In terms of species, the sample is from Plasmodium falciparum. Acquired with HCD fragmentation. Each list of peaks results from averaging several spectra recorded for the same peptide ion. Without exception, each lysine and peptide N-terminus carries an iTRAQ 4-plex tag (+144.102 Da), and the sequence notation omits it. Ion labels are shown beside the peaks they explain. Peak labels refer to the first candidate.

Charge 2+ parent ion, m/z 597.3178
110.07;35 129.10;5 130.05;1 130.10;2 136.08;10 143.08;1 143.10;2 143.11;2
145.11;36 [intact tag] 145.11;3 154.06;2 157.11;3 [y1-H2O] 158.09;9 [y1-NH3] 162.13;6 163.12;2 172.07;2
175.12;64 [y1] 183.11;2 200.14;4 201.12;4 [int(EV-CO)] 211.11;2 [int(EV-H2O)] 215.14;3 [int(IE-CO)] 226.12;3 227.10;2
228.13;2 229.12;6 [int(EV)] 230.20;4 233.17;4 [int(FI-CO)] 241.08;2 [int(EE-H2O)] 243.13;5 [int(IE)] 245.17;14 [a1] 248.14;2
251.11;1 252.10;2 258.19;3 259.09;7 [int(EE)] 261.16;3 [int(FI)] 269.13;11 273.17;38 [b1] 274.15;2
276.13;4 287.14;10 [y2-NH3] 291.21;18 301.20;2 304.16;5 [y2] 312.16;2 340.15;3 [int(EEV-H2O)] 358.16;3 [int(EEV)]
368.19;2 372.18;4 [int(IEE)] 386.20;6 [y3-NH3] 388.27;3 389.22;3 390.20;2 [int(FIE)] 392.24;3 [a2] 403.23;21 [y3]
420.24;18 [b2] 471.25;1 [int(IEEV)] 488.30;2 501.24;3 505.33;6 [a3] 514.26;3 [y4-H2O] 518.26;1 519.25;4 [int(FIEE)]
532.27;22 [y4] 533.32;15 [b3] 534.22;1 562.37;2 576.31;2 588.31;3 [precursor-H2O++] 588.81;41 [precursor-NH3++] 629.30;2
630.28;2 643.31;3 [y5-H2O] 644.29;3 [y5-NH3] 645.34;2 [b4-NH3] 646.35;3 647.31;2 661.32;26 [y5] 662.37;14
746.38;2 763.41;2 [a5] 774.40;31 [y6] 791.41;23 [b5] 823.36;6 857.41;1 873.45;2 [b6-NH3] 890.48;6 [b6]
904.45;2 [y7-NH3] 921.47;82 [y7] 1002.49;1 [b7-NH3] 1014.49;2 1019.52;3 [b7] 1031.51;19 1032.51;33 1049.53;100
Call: QFIEEVER
P(correct): 0.99
PTMs: only the fixed ones; Molecular formula: C50[13C]3H84N13[15N]O17; Calculated monoisotopic mass: 1192.6210 Da; Share of listed intensity explained: 62%; Cleavages seen: 7 of 7; Source protein: T-complex protein 1 subunit eta (MAL3P3.6, O77323); Species: Plasmodium falciparum